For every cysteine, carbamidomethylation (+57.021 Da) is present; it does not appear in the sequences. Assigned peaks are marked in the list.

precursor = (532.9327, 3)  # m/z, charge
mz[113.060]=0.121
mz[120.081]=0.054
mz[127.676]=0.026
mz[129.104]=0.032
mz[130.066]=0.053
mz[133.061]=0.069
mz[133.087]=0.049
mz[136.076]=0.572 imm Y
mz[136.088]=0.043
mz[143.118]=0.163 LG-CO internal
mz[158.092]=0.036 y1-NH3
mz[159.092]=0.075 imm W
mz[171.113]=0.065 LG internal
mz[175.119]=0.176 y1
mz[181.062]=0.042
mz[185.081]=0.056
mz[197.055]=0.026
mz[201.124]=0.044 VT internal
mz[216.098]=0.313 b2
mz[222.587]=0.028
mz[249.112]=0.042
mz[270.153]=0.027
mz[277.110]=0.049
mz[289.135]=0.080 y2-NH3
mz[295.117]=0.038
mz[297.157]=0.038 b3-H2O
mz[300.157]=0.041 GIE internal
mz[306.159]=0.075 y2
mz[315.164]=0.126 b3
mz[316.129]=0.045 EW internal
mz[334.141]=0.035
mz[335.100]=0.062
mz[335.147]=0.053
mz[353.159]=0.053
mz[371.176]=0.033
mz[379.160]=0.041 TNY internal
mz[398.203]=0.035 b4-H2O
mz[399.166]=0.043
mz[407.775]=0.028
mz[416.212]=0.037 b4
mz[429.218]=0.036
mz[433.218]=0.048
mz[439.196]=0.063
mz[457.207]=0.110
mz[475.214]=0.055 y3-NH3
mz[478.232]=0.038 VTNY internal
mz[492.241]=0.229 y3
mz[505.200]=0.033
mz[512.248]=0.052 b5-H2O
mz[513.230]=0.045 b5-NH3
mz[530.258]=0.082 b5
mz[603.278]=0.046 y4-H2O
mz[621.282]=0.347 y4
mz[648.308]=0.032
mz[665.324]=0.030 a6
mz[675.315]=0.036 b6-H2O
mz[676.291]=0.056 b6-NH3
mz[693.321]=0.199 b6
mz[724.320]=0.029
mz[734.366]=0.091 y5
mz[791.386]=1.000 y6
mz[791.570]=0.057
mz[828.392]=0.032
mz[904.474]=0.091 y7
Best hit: SQVTNYLGIEWMR
Chance of being right: 0.99
Modified residues: none
Formula: C71H109N19O21S
Explained intensity: 74%
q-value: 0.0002
Source protein: Glycine amidinotransferase, mitochondrial (GATM, P50440)
Organism: Homo sapiens
Observed mass: 1595.776 Da
Order not shown by the fragments: S1-Q2

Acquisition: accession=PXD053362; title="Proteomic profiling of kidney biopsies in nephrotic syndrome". Sample origin: Homo sapiens. Conditions of this sample: material: laser-microdissected kidney biopsy tissue (FFPE); clinical group: idiopathic nephrotic syndrome. Digestion enzyme: trypsin. Mass spectrometer Orbitrap Exploris 480, fragmentation HCD.